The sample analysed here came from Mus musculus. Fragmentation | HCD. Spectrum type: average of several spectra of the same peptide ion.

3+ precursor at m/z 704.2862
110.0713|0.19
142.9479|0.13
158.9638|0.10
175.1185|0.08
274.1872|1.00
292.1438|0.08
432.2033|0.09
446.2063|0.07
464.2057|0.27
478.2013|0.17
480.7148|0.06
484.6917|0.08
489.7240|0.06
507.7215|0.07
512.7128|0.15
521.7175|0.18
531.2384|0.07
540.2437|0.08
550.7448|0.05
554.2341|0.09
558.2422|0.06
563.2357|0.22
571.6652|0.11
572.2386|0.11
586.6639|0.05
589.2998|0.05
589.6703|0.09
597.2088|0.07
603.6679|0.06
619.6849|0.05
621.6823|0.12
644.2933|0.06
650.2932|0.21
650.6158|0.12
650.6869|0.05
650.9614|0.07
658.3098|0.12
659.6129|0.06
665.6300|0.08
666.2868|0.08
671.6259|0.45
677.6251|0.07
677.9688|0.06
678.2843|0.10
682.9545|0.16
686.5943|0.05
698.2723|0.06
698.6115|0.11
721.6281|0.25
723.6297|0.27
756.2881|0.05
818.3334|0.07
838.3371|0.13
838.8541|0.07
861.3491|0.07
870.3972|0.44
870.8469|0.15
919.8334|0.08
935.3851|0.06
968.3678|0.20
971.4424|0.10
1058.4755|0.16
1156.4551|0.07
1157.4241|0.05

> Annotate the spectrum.
| m/z | ion |
|---|---|
| 175.1185 | y1 +R |
| 274.1872 | y2 +V |
| 589.2998 | y5 +AED |
| 756.2881 | y6 +S[+79.9663] |
| 968.3678 | y8 +PD |
| 484.6917 | y8 2+ |
| 1156.4551 | y10 +ST |
| 292.1438 | b1 +[+144.1021]-M[+15.9949] |
| 658.3098 | b4 +HTQ |
| 818.3334 | b5 +C[+57.0215] |
| 478.2013 | b6 2+ +H |
| 521.7175 | b7 2+ +S |
| 572.2386 | b8 2+ +T |
| 678.2843 | b10 2+ +PD |
| 870.3972 | y8-H3PO4 |
| 971.4424 | y9-H3PO4 |
| 1058.4755 | y10-H3PO4 |
| 512.7128 | b7-H2O 2+ |
| 563.2357 | b8-H2O 2+ |
| 671.6259 | p-H3PO4 3+ |
| 682.9545 | p-CH4SO 3+ |
| 698.2723 | p-H2O 3+ |
| 698.6115 | p-NH3 3+ |
| 110.0713 | imm. H |

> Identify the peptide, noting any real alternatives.
1. [+144.1021]-M[+15.9949]HTQC[+57.0215]HSTPDS[+79.9663]AEDVR (0.99)

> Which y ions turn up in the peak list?
y1, y2, y5, y6, y8 and y10.

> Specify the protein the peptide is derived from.
Alpha-2-HS-glycoprotein (Ahsg, P29699), residues 128 to 143.